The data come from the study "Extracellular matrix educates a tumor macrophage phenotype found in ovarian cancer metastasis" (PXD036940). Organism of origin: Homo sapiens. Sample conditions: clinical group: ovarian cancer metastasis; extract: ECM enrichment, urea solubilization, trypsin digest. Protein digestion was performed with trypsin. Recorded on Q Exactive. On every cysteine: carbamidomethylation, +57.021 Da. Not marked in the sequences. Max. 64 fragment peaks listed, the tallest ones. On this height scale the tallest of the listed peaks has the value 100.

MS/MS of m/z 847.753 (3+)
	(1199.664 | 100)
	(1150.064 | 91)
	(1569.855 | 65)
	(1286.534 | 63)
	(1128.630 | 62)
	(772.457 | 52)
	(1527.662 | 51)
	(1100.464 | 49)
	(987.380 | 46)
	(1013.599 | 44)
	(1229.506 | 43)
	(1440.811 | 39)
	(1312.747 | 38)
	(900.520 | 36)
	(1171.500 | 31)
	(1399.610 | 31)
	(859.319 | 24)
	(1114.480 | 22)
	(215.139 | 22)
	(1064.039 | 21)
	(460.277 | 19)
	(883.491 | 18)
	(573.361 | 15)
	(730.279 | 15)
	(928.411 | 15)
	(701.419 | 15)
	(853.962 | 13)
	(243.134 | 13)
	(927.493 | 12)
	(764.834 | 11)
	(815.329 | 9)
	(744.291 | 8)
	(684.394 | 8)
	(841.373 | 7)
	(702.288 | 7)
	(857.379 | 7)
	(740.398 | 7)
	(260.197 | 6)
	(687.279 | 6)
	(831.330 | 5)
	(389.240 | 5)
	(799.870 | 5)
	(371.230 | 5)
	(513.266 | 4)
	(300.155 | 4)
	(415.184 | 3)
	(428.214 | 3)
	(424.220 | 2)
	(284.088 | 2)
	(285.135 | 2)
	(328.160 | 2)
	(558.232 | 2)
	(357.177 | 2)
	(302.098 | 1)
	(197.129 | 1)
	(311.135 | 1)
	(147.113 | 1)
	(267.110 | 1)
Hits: {"LEGDASDFHEQIADLQAQIAELK": "very strong, 99%"}
Elemental formula: C110H173N29O40
Calculated mass: 2540.2395 Da
Intensity explained: 65%
Bond coverage: 19 of 22
Organism: Homo sapiens
Order not fixed by the main ion series: L1-E2, A5-D7
Fragment ions:
	(1199.664 | 100) <y11>
	(1150.064 | 91) <y21(2+)>
	(1569.855 | 65) <y14>
	(1286.534 | 63) <n/a>
	(1128.630 | 62) <y10>
	(772.457 | 52) <y7>
	(1527.662 | 51) <n/a>
	(1100.464 | 49) <n/a>
	(987.380 | 46) <n/a>
	(1013.599 | 44) <y9>
	(1229.506 | 43) <b11>
	(1440.811 | 39) <y13>
	(1312.747 | 38) <y12>
	(900.520 | 36) <y8>
	(1171.500 | 31) <n/a>
	(1399.610 | 31) <n/a>
	(859.319 | 24) <n/a>
	(1114.480 | 22) <n/a>
	(215.139 | 22) <a2>
	(1064.039 | 21) <y19(2+)>
	(460.277 | 19) <y4>
	(883.491 | 18) <y8-17>
	(573.361 | 15) <y5>
	(730.279 | 15) <n/a>
	(928.411 | 15) <n/a>
	(701.419 | 15) <y6>
	(853.962 | 13) <y15(2+)>
	(243.134 | 13) <b2>
	(927.493 | 12) <y16(2+)>
	(764.834 | 11) <b14(2+)>
	(815.329 | 9) <n/a>
	(744.291 | 8) <n/a>
	(684.394 | 8) <y6-17>
	(841.373 | 7) <n/a>
	(702.288 | 7) <n/a>
	(857.379 | 7) <n/a>
	(740.398 | 7) <n/a>
	(260.197 | 6) <y2>
	(687.279 | 6) <n/a>
	(831.330 | 5) <n/a>
	(389.240 | 5) <y3>
	(799.870 | 5) <n/a>
	(371.230 | 5) <y3-18>
	(513.266 | 4) <n/a>
	(300.155 | 4) <b3>
	(415.184 | 3) <b4>
	(428.214 | 3) <internal QIAD>
	(424.220 | 2) <n/a>
	(284.088 | 2) <internal EGD-18>
	(285.135 | 2) <internal FH>
	(328.160 | 2) <internal QAQ>
	(558.232 | 2) <n/a>
	(357.177 | 2) <internal DLQ>
	(302.098 | 1) <internal EGD>
	(197.129 | 1) <n/a>
	(311.135 | 1) <n/a>
	(147.113 | 1) <y1>
	(267.110 | 1) <internal HE>